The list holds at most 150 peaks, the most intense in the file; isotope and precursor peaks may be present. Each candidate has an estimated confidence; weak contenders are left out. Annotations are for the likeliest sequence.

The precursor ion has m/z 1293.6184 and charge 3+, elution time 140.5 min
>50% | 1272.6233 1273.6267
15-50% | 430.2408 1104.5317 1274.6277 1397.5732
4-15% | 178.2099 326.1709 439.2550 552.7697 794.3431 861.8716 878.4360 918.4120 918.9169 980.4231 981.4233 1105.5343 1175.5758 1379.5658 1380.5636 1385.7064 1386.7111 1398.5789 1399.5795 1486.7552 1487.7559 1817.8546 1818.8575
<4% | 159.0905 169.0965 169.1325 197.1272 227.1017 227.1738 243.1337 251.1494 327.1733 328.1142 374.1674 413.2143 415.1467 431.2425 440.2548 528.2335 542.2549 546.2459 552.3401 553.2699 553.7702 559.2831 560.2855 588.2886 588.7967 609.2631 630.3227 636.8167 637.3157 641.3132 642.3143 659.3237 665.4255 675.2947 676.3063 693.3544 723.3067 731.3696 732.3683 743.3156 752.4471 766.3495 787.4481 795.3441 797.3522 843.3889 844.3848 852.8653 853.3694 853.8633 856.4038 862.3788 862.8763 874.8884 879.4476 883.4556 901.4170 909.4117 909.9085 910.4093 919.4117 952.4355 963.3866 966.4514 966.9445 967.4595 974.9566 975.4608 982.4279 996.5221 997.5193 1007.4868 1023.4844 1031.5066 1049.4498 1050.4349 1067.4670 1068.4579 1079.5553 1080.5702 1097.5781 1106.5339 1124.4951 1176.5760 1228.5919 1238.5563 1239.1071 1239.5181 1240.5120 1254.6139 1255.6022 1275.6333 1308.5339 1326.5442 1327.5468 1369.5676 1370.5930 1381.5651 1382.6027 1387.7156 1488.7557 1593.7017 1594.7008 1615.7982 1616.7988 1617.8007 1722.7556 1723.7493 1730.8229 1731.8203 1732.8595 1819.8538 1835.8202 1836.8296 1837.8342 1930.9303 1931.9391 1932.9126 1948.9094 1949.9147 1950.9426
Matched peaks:
  159.0905 Imm-W
  169.0965 int(AP)
  169.1325 int(PV-28)
  197.1272 int(PV)
  227.1017 int(PE)
  227.1738 int(LI)
  243.1337 int(EL)
  251.1494 b(2)
  326.1709 int(PVE)
  327.1733 int(PVE) isotope
  413.2143 y(4)-17
  430.2408 y(4)
  431.2425 y(4) isotope
  439.2550 int(PVEL)
  440.2548 int(PVEL) isotope
  542.2549 y(5)-17
  552.3401 int(PVELI)
  552.7697 y(10)^2
  553.2699 y(10)^2 isotope
  553.7702 y(10)^2 2nd isotope
  559.2831 y(5)
  560.2855 y(5) isotope
  588.2886 y(11)^2
  609.2631 b(5)
  630.3227 y(6)
  636.8167 y(12)^2
  637.3157 y(12)^2 isotope
  665.4255 int(PVELIL)
  675.2947 int(PEFTAE)
  693.3544 y(13)^2
  723.3067 b(6)
  731.3696 y(7)
  732.3683 y(7) isotope
  766.3495 a(7)
  794.3431 b(7)
  795.3441 b(7) isotope
  797.3522 b(15)^2
  852.8653 b(16)-18^2
  853.3694 b(16)-18^2 isotope
  861.8716 b(16)^2
  862.3788 b(16)^2 isotope
  862.8763 b(16)^2 2nd isotope
  878.4360 y(8)
  909.4117 b(17)-18^2
  909.9085 b(17)-17^2
  910.4093 b(17)-17^2 isotope
  918.4120 b(17)^2
  918.9169 b(17)^2 isotope
  919.4117 b(17)^2 2nd isotope
  963.3866 b(8)-17
  966.4514 b(18)-17^2
  966.9445 b(18)-17^2 isotope
  974.9566 b(18)^2
  975.4608 b(18)^2 isotope
  980.4231 b(8)
  981.4233 b(8) isotope
  982.4279 b(8) 2nd isotope
  1007.4868 y(9)
  1031.5066 b(19)^2
  1049.4498 b(9)-18
  1050.4349 b(9)-17
  1104.5317 y(10)
  1105.5343 y(10) isotope
  1106.5339 y(10) 2nd isotope
  1175.5758 y(11)
  1176.5760 y(11) isotope
  1238.5563 b(23)-18^2
  1254.6139 y(12)-18
  1255.6022 y(12)-17
  1272.6233 y(12)
  1273.6267 y(12) isotope
  1274.6277 y(12) 2nd isotope
  1275.6333 y(12) 3rd isotope
  1308.5339 b(12)-18
  1326.5442 b(12)
  1327.5468 b(12) isotope
  1379.5658 b(13)-18
  1380.5636 b(13)-18 isotope
  1381.5651 b(13)-18 2nd isotope
  1385.7064 y(13)
  1386.7111 y(13) isotope
  1387.7156 y(13) 2nd isotope
  1397.5732 b(13)
  1398.5789 b(13) isotope
  1399.5795 b(13) 2nd isotope
  1486.7552 y(14)
  1487.7559 y(14) isotope
  1488.7557 y(14) 2nd isotope
  1593.7017 b(15)
  1594.7008 b(15) isotope
  1615.7982 y(15)
  1616.7988 y(15) isotope
  1617.8007 y(15) 2nd isotope
  1730.8229 y(16)
  1731.8203 y(16) isotope
  1817.8546 y(17)
  1818.8575 y(17) isotope
  1819.8538 y(17) 2nd isotope
  1835.8202 b(17)
  1836.8296 b(17) isotope
  1837.8342 b(17) 2nd isotope
  1930.9303 y(18)
  1931.9391 y(18) isotope
  1948.9094 b(18)
  1949.9147 b(18) isotope
Candidate sequences:
  LHDNENAWSGDSAPVELILSDETLPAPEFTAEPASR (99%)
Error: +1.3 ppm | Matched intensity: 88% | Bond coverage: 25 of 35

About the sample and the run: The analysed material came from Macaca mulatta. Sample details: material: depleted plasma; health: cortical injury of primary motor cortex; time: 14 days after injury (before second infusion). The enzyme used for digestion was trypsin. The fragmentation method was HCD, and the measurements were made on Orbitrap Fusion Lumos.